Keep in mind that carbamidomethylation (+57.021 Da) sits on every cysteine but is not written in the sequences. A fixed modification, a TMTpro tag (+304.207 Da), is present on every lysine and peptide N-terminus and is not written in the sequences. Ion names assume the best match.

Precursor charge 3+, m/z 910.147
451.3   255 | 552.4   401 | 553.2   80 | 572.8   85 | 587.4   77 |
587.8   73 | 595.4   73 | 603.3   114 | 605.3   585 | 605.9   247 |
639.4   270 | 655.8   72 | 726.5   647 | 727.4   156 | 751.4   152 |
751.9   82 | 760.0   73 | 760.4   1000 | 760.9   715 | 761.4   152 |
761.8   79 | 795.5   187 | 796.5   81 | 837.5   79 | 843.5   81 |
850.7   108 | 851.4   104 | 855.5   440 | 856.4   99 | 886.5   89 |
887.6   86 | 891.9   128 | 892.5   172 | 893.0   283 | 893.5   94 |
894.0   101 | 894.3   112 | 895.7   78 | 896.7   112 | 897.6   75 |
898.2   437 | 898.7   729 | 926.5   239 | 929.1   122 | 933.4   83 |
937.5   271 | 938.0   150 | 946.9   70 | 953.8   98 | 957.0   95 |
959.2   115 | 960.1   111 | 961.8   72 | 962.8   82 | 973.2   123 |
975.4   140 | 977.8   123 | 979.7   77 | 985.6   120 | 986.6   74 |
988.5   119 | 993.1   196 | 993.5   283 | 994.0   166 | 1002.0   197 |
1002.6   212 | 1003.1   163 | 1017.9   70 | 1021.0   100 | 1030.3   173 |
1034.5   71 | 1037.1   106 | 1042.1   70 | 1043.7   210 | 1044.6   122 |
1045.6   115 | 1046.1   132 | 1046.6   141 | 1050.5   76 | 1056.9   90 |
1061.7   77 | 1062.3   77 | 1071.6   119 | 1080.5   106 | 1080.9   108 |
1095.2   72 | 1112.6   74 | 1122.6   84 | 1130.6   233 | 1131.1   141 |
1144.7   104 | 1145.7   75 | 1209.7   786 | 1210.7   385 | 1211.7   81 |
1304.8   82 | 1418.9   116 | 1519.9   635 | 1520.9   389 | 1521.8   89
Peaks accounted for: y1+ at 451.3, y2+ at 552.4, y3+ at 639.4, y4+ at 726.5, y5+ at 855.5, y6+ at 926.5, y7+ at 1112.6, y8+ at 1209.7, y8++ at 605.3, y9++ at 655.8, y12++ at 843.5, b4+ at 795.5, b5+ at 896.7, b6+ at 1043.7, b7+ at 1144.7, b8+ at 1304.8, b10+ at 1519.9, b10++ at 760.4, b13++ at 937.5, b14++ at 1002.0, y5-H2O+ at 837.5, b12-H2O++ at 893.0, y2+ M+1 at 553.2, y4+ M+1 at 727.4, b4+ M+1 at 796.5, y5+ M+1 at 856.4, b5+ M+1 at 897.6, b6+ M+1 at 1044.6, b7+ M+1 at 1145.7, y8+ M+1 at 1210.7, b10+ M+1 at 1520.9
Proposed peptide: YLTLTFTCNTPWAESSTK
Certainty: secure
Competing matches: nothing close
Modifications: only the fixed ones
Molecular formula: C111[13C]14H192N24[15N]4O37S
Monoisotopic mass: 2727.4075 Da
Bond coverage: 14 of 17
Residues the ladder does not order: Y1-L4

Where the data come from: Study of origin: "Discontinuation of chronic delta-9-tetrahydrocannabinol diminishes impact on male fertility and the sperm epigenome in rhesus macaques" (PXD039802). Taxonomy: Macaca mulatta. Experimental condition: run type: fraction series; material: seminal fluid; mixed conditions: pre-THC, moderate THC, heavy THC and post-discontinuation samples plus pooled reference. The peptides result from digestion with trypsin. Acquisition instrument: Orbitrap Fusion. Expect fragment mass errors of up to 0.5 m/z.